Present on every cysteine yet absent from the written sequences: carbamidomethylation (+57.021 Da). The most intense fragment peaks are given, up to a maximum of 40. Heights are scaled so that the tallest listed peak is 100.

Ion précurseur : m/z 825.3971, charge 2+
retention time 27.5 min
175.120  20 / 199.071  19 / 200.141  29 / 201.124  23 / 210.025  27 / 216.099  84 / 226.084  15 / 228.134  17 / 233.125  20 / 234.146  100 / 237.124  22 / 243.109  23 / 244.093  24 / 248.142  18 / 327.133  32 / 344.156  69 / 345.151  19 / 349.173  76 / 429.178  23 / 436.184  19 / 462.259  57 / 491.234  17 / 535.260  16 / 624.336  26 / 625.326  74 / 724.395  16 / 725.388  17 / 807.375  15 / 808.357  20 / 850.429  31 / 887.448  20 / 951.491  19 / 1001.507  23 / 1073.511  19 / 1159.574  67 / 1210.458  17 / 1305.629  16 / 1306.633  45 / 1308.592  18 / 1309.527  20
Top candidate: TNQFGTNYVYLN[+0.9840]SK
Probability: 99%
Modified residues: deamidation on N12; Molecular formula: C74H108N18O25; Bonds covered: 10 of 13; Precursor neutral mass: 1648.780 Da; Residues whose order the peaks leave open: T1-N2, G5-T6, S13-K14
Annotated peaks: 199.071 = b2-NH3; 216.099 = b2; 234.146 = y2; 243.109 = int(NQ); 327.133 = b3-NH3; 344.156 = b3; 349.173 = y3; 436.184 = int(GTNY); 462.259 = y4; 491.234 = b4; 625.326 = y5; 724.395 = y6; 887.448 = y7; 1001.507 = y8; 1159.574 = y10; 1306.633 = y11

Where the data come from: Sample details: organism: Plasmodium falciparum; strain: NF54; extract: streptavidin pull-down of biotinylated proteins; method: nanoLC-MS/MS Orbitrap Exploris 480 DDA positive mode. Cleaved with trypsin. Fragment ions were generated by HCD.